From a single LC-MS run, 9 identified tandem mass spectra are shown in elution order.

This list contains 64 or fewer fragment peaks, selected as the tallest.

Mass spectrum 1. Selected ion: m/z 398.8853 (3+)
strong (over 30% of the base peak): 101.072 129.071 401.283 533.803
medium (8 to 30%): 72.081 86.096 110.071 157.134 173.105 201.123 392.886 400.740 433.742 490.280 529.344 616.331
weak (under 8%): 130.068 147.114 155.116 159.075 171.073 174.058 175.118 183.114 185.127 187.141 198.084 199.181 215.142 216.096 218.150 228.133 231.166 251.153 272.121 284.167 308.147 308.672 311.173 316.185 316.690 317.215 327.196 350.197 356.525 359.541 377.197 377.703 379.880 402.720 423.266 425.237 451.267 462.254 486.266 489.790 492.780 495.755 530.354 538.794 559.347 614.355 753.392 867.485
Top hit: GASLLHPSDVAK (confident)
Fragment assignments: 72.081: imm. V | 86.096: imm. L/I | 101.072: a2 | 110.071: imm. H | 147.114: y1 | 159.075: int(AS) | 198.084: b3-H2O | 201.123: y2-NH3 | 216.096: b3 | 218.150: y2 | 251.153: int(LH) | 308.672: y6++ | 311.173: b4-H2O | 317.215: y3 | 377.197: y7++ | 379.880: y11+++ | 392.886: prec-H2O+++ | 433.742: y8++ | 451.267: int(SLLH) | 490.280: y9++ | 533.803: y10++ | 616.331: y6 | 753.392: y7

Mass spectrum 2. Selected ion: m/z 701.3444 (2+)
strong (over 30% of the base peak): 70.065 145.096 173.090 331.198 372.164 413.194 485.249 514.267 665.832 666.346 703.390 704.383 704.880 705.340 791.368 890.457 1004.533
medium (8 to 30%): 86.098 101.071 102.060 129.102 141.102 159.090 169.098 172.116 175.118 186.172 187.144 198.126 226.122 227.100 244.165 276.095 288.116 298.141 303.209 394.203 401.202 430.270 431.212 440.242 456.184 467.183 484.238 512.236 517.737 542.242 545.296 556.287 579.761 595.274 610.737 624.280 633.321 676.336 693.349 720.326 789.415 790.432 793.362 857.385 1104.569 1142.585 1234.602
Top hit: APEDVTLMDVSPK (confident)
Fragment assignments: 70.065: imm. P | 86.098: imm. L/I | 129.102: y1-H2O | 141.102: a2 | 169.098: b2 | 244.165: y2 | 298.141: b3 | 331.198: y3 | 430.270: y4 | 484.238: a5 | 512.236: b5 | 545.296: y5 | 595.274: b6-H2O | 665.832: y12++ | 676.336: y6 | 789.415: y7 | 890.457: y8 | 1104.569: y10

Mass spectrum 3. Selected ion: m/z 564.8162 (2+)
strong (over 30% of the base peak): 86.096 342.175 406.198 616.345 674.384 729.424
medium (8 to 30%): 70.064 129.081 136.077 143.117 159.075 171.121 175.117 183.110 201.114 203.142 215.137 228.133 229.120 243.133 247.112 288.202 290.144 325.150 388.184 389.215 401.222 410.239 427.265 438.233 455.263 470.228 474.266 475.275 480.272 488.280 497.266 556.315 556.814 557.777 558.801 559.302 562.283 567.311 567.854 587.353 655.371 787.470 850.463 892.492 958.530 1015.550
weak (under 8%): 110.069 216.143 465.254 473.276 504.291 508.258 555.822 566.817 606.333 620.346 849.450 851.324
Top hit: LGGNLSLGELR (confident)
Fragment assignments: 86.096: imm. L/I | 143.117: a2 | 175.117: y1 | 228.133: b3 | 288.202: y2 | 325.150: b4-NH3 | 342.175: b4 | 427.265: a5 | 438.233: b5-NH3 | 455.263: b5 | 474.266: y4 | 555.822: prec-H2O++ | 556.315: prec-NH3++ | 587.353: y5 | 655.371: b7 | 674.384: y6 | 787.470: y7 | 958.530: y9 | 1015.550: y10

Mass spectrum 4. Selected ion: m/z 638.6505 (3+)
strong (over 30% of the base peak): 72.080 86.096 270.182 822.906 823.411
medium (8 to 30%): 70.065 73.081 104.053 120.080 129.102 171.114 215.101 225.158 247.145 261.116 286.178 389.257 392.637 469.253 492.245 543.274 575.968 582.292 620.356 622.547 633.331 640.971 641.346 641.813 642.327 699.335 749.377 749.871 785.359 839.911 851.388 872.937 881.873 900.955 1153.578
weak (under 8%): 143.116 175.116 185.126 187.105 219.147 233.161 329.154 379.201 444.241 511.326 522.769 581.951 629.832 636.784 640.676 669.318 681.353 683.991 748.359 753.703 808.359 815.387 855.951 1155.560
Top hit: LGVFTDKPGTLSNDFFR (fairly confident)
Fragment assignments: 70.065: imm. P | 72.080: imm. V | 86.096: imm. L/I | 120.080: imm. F | 143.116: a2 | 171.114: b2 | 175.116: y1 | 247.145: int(VF) | 270.182: b3 | 469.253: y3 | 492.245: int(FTDK) | 633.331: b6 | 749.377: y13++ | 785.359: y6 | 822.906: y14++ | 823.411: y14++ iso1 | 900.955: y16++ | 1153.578: y10

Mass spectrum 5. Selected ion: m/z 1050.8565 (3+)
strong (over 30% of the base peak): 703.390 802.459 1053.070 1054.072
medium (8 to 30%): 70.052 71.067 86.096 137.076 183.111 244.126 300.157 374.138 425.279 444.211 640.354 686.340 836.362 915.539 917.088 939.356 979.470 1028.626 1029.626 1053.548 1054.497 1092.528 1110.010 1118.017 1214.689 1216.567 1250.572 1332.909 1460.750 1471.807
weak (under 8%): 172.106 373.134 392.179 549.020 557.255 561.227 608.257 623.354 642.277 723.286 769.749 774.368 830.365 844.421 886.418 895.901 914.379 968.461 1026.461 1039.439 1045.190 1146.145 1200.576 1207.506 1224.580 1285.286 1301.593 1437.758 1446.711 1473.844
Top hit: YIDSEDIENQGTSLLEGADAILVPGGFGLR as its M+1 isotope (fairly confident)
Fragment assignments: 86.096: imm. L/I | 300.157: int(LEG) | 373.134: int(EGAD) | 392.179: b3 | 608.257: b5 | 703.390: y7 | 723.286: b6 | 802.459: y8 | 836.362: b7 | 915.539: y9 | 1028.626: y10 | 1029.626: y10 iso1 | 1207.506: b10 | 1214.689: y12 | 1471.807: y15

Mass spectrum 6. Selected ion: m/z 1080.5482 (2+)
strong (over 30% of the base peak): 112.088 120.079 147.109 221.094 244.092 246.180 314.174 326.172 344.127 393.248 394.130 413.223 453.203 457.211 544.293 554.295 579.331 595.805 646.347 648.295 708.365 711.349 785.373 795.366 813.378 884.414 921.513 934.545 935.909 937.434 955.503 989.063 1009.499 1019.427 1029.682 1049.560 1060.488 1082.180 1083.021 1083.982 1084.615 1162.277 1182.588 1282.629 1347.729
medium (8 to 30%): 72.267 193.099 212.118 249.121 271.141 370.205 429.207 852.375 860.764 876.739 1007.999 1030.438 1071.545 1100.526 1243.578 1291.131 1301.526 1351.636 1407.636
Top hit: MPDIGEGIAQVELVEWFVK (confident)
Fragment assignments: 120.079: imm. F | 244.092: int(GEG) | 246.180: y2 | 326.172: int(PDI) | 344.127: b3 | 370.205: int(GIAQ) | 393.248: y3 | 457.211: b4 | 579.331: y4 | 708.365: y5 | 795.366: b8-H2O | 813.378: b8 | 884.414: b9 | 1049.560: y8 | 1071.545: prec-H2O++ | 1347.729: y11

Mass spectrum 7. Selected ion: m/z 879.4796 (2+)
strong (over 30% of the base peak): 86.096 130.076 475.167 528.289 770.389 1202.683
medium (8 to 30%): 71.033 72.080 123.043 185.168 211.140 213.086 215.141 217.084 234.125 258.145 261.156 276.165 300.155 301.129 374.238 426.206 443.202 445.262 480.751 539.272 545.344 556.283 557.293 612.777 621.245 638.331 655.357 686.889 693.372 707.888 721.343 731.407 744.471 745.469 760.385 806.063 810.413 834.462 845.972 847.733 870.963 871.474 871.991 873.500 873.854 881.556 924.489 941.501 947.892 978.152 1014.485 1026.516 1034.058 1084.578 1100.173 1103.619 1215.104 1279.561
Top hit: LAANWVMVELGSLLNK (fairly confident)
Fragment assignments: 72.080: imm. V | 86.096: imm. L/I | 258.145: int(LGS) | 261.156: y2 | 300.155: int(ELG) | 374.238: y3 | 443.202: int(AANW) | 539.272: b5-NH3 | 556.283: b5 | 638.331: b6-NH3 | 655.357: b6 | 744.471: y7 | 870.963: prec-NH3++ | 873.500: y8 | 1103.619: y10 | 1202.683: y11

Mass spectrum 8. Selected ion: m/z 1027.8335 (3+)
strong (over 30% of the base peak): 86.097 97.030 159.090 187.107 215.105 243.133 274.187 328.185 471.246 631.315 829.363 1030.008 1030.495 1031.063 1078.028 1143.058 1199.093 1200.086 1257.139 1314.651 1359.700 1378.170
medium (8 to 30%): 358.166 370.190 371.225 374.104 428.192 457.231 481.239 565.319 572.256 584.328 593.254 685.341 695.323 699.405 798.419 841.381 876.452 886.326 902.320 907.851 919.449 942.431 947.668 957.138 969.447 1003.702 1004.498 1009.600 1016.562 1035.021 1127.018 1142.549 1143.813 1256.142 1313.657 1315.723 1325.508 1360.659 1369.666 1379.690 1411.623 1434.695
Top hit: DVLEDILESEEEHIDWLETQLGLIDK (fairly confident)
Fragment assignments: 86.097: imm. L/I | 159.090: imm. W | 187.107: a2 | 215.105: b2 | 328.185: b3 | 457.231: b4 | 471.246: int(LEDI) | 565.319: y10++ | 572.256: b5 | 685.341: b6 | 798.419: b7 | 1016.562: y9 | 1078.028: y18++ | 1142.549: y19++ | 1199.093: y20++ | 1315.723: y11

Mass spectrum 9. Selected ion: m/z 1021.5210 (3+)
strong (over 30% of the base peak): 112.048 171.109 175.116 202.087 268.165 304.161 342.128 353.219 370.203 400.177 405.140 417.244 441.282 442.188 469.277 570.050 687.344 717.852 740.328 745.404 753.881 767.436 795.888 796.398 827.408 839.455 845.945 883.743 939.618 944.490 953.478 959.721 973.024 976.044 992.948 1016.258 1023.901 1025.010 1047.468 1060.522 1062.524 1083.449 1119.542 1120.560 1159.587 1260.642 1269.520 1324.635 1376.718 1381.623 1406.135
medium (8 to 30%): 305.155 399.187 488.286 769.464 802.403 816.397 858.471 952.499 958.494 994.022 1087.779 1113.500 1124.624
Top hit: GLAQVSMEFGVPVAFGVLTVDSIEQAIER (fairly confident)
Fragment assignments: 175.116: y1 | 268.165: int(PVA) | 304.161: y2 | 353.219: int(GVPV) | 370.203: b4 | 417.244: y3 | 441.282: a5 | 469.277: b5 | 488.286: y4 | 687.344: b7 | 816.397: b8 | 858.471: y7 | 1060.522: y9 | 1119.542: b11 | 1159.587: y10 | 1260.642: y11

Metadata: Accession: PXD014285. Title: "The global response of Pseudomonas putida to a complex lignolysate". Organism: Pseudomonas putida KT2440. Recorded for this sample: strain: KT2440; material: cell pellet; time: 10 hours. The digest was prepared with trypsin. The mass spectrometer used for acquisition was 6550 iFunnel Q-TOF LC/MS.